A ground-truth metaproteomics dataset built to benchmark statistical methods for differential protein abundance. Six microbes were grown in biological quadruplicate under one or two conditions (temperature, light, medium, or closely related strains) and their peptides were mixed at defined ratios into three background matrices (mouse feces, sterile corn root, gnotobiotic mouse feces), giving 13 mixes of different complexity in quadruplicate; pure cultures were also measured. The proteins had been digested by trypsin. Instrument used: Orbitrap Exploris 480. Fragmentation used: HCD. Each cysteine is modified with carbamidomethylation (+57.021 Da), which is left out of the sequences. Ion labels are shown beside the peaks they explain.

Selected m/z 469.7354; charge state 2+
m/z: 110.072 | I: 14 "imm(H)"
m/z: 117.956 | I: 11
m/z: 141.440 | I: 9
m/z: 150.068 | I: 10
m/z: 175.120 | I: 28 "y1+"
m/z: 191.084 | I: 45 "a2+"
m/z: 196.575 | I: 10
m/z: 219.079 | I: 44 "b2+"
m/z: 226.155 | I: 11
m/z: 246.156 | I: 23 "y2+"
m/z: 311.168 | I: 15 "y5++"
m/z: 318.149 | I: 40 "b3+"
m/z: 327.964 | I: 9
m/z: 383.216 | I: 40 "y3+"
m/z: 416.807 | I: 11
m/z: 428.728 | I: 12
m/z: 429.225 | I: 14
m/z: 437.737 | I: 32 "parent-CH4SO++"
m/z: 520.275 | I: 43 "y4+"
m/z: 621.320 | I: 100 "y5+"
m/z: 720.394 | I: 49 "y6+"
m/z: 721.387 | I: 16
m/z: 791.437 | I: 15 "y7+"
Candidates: {"M[Oxidation]AVTHHAR": "99%"}
Modified residues: oxidation on M1
Precursor error: +1.1 ppm
Matched intensity: 81%
Cleavages seen: 7 of 7
Cleavage: one end was not made by the enzyme